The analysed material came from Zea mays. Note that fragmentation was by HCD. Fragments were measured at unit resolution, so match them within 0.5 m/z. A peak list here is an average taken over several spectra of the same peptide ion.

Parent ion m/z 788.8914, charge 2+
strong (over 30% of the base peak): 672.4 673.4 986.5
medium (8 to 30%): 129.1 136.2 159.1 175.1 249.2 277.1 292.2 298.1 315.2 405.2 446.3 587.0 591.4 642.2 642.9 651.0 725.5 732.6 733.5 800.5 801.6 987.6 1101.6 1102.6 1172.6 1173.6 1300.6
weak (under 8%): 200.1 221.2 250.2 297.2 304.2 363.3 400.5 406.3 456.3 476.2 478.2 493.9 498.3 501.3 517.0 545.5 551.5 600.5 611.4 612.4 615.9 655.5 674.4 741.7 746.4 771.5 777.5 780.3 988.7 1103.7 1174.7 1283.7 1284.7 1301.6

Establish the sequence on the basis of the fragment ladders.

The precursor ion (m/z 788.8914, charge 2+) has a neutral mass of 1575.768 Da.

y-ion series, C-terminus onward, starting at 19.018 (water plus a proton):
y1 175.1: +156.1 = R
y2 304.2: +129.1 = E
y4 446.3: +142.1 = tentatively A + A
y6 672.4: +226.1 = a gap, perhaps E + P, or L/I + L/I
y7 800.5: +128.1 = K/Q
y8 986.5: +186.0 = W
y9 1101.6: +115.1 = D
y10 1172.6: +71.0 = A
y11 1300.6: +128.0 = K/Q
Spacing between the final y ion and MH+: 276.2 = a gap, perhaps E + F, or E + M(+15.99), or L/I + Y

b series read N-terminus first; origin at a proton (1.007):
b2 277.1: +276.1 = a gap, perhaps E + F, or E + M(+15.99), or L/I + Y
b3 405.2: +128.1 = K/Q
b4 476.2: +71.0 = A
b5 591.4: +115.2 = D
b6 777.5: +186.1 = W

These singly charged ions give only part of the sequence: <276.1>(K/Q)ADW(K/Q)<226.1><142.1>ER.

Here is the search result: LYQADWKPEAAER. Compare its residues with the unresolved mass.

LY weighs 276.147, for the gap of 276.1.
PE weighs 226.095, for the gap of 226.1.
AA weighs 142.074, for the gap of 142.1.
Whole peptide: calculated 1575.768 Da, measured 1575.768.

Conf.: 99%
Labelled peaks:
- imm(Y), 136.2
- imm(W), 159.1
- y1, 175.1
- a2, 249.2
- b2, 277.1
- y2, 304.2
- b3, 405.2
- b3 13C, 406.3
- y4, 446.3
- b4, 476.2
- y8++, 493.9
- y9++, 551.5
- y10++, 587.0
- b5, 591.4
- y11++, 651.0
- y6, 672.4
- y6 13C, 673.4
- y12++, 732.6
- b6, 777.5
- y7, 800.5
- y7 13C, 801.6
- y8, 986.5
- y8 13C, 987.6
- y9, 1101.6
- y9 13C, 1102.6
- y10, 1172.6
- y10 13C, 1173.6
- y11-NH3, 1283.7
- y11-NH3 13C, 1284.7
- y11, 1300.6
- y11 13C, 1301.6